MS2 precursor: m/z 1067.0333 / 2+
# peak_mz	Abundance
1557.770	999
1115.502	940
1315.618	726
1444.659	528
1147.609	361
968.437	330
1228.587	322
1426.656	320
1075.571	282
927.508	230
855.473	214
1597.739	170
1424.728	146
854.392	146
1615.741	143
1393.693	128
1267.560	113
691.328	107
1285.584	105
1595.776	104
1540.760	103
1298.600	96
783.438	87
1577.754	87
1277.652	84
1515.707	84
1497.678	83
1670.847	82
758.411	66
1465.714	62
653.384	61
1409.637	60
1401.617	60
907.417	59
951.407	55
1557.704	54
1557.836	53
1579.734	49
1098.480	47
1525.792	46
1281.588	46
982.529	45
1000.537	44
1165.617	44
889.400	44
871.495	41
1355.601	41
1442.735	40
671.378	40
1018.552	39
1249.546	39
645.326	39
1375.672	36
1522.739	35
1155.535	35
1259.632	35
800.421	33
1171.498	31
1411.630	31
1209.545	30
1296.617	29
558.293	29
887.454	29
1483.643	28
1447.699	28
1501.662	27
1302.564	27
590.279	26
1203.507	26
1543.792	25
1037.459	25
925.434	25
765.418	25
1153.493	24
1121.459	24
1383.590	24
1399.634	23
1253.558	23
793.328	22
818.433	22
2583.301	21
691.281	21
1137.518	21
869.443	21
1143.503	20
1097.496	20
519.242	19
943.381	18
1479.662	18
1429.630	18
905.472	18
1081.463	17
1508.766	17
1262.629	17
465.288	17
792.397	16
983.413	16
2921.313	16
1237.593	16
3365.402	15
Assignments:
519.24: y4
590.28: y5 +A
691.33: y6 +T
854.39: y7 +Y
968.44: y8 +N
1115.50: y9 +F
1228.59: y10 +L
1315.62: y11 +S
1444.66: y12 +E
1557.77: y13 +I
1670.85: y14 +I
818.43: b7
905.47: b8 +S
1018.55: b9 +L
1165.62: b10 +F
1442.74: b12 +NY
1543.79: b13 +T
951.41: y8-NH3
1097.50: y9-H2O
1098.48: y9-NH3
1298.60: y11-NH3
1426.66: y12-H2O
558.29: b5-H2O
671.38: b6-H2O
800.42: b7-H2O
887.45: b8-H2O
1000.54: b9-H2O
1147.61: b10-H2O
1262.63: b11-NH3
1424.73: b12-H2O
Potential peptides:
- EGLYIIESLFNYTADQEK (almost certain, 99%)
Mods: none; Explained intensity: 60%; Backbone bonds with an ion: 11 of 17; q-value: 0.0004; Protein match: Rubrerythrin (rbr1, Q183T4); Position in protein: 36-53; Observed mass: 2132.052 Da

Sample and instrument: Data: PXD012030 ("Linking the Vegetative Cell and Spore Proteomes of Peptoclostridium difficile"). The sample was obtained from Clostridioides difficile 630. Experimental condition: strain: 630; method: 15N metabolic labelling; ZIC-HILIC fractionation; nanoLC FT-ICR MS/MS. The sample was digested using trypsin.